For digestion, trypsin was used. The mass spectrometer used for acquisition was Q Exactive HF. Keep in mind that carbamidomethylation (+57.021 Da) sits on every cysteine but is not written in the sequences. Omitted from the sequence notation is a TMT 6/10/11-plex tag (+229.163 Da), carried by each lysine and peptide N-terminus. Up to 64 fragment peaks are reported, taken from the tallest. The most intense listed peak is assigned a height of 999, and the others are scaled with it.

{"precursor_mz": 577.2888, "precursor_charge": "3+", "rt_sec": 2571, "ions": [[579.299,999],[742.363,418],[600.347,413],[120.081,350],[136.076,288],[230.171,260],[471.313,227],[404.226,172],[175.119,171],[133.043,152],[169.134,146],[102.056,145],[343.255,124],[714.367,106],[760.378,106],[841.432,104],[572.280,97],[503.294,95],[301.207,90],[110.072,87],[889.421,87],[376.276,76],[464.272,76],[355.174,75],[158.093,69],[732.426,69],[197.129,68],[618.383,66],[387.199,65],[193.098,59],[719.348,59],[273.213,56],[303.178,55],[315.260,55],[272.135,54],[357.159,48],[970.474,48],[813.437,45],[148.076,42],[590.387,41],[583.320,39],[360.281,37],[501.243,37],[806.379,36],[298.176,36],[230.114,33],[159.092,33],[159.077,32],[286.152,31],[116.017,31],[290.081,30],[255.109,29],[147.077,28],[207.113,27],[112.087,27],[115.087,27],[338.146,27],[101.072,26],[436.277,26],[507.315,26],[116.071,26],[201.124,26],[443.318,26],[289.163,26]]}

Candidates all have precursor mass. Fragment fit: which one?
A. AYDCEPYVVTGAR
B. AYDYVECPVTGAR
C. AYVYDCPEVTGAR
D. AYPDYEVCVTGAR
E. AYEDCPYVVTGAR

Candidate B: AYDYVECPVTGAR. Matches (b and y ions) = 7 for A, 13 for B, 8 for C, 6 for D and 6 for E.

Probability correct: 99%
Labelled peaks: {"102.06": "Imm-E", "112.09": "Imm-R-17", "133.04": "Imm-C(cam)", "136.08": "Imm-Y", "158.09": "y1-17", "159.08": "internal-TG", "169.13": "internal-PV-28", "175.12": "y1", "197.13": "internal-PV", "201.12": "internal-VT", "230.11": "internal-TGA", "230.17": "intact tag", "273.21": "a1", "286.15": "y3-17", "290.08": "internal-EC", "298.18": "internal-PVT", "301.21": "b1", "303.18": "y3", "357.16": "internal-CPV", "387.20": "y4-17", "404.23": "y4", "436.28": "a2", "464.27": "b2", "503.29": "y5", "579.30": "b3", "583.32": "y6-17", "600.35": "y6", "714.37": "a4", "742.36": "b4", "760.38": "y7", "813.44": "a5", "841.43": "b5", "889.42": "y8", "970.47": "b6"}